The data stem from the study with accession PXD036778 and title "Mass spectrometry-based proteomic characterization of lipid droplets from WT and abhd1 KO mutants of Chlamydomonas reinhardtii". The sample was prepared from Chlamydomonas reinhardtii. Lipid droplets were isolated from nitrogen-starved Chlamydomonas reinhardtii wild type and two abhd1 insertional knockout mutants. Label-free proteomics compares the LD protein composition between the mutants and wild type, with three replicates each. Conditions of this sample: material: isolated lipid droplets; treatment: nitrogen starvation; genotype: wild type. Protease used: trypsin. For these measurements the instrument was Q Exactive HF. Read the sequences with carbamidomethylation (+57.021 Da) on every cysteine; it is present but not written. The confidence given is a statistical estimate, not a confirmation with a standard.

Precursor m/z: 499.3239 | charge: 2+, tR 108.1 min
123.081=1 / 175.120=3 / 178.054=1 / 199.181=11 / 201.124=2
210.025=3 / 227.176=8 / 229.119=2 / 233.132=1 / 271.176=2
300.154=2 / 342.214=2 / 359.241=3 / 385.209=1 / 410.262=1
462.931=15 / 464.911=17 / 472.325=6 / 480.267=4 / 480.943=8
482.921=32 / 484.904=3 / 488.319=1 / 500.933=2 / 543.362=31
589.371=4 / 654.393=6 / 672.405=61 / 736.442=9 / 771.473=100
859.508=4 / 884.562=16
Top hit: LLVEALALR (prob. 45%); else LLEVALALR (prob. 30%)
Two adjacent residues could be the other way round.
Measured neutral mass: 996.633 Da
Interpreted peaks under the best match:
123.081=1 <n/a> / 175.120=3 <y1> / 178.054=1 <n/a> / 199.181=11 <a2> / 201.124=2 <internal VE-CO>
210.025=3 <n/a> / 227.176=8 <b2> / 229.119=2 <internal VE> / 233.132=1 <n/a> / 271.176=2 <y2-NH3>
300.154=2 <internal VEA> / 342.214=2 <y3-NH3> / 359.241=3 <y3> / 385.209=1 <internal EALA> / 410.262=1 <n/a>
462.931=15 <n/a> / 464.911=17 <n/a> / 472.325=6 <y4> / 480.267=4 <n/a> / 480.943=8 <n/a>
482.921=32 <n/a> / 484.904=3 <n/a> / 488.319=1 <n/a> / 500.933=2 <n/a> / 543.362=31 <y5>
589.371=4 <n/a> / 654.393=6 <y6-H2O> / 672.405=61 <y6> / 736.442=9 <n/a> / 771.473=100 <y7>
859.508=4 <n/a> / 884.562=16 <y8>